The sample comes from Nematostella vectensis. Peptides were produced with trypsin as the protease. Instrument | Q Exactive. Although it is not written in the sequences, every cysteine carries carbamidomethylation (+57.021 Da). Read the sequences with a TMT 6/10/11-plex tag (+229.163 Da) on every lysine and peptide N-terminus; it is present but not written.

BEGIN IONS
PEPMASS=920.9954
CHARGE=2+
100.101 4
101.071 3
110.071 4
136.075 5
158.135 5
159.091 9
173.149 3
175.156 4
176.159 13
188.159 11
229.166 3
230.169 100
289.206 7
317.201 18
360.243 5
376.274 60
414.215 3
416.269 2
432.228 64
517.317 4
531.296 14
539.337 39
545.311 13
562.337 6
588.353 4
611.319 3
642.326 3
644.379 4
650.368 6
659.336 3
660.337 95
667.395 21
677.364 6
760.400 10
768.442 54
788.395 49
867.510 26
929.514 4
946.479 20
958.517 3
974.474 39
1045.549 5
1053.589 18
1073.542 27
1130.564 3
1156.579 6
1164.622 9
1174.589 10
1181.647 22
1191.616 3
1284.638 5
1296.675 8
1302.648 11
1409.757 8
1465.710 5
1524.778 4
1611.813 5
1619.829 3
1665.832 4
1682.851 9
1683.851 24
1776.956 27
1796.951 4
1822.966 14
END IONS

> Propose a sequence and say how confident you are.
SDLDQWVTQYK
Est. probability: 99%

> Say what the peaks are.
intact tag (230.169), b4 (660.337), b2 (432.228), y1 (376.274), y4 (768.442), b5 (788.395), y2 (539.337), b6 (974.474), b7 (1073.542), y5 (867.510), y7 (1181.647), y3 (667.395), a6 (946.479), b1 (317.201), y6 (1053.589), b3 (545.311), b9 (1302.648), b8 (1174.589), a5 (760.400), y7-17 (1164.622), immonium W (159.091), y9 (1409.757), y8 (1296.675), a1 (289.206), b8-18 (1156.579), y3-17 (650.368), b10 (1465.710), b9-18 (1284.638), immonium Y (136.075), a7 (1045.549), a3 (517.317), y10 (1524.778), b4-18 (642.326), b2-18 (414.215), immonium Q (101.071)

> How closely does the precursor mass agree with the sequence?
The mass error is -0.5 ppm, as the calculated m/z is 920.9959.

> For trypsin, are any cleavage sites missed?
It has none.

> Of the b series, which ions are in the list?
b1, b2, b3, b4, b5, b6, b7, b8, b9 and b10.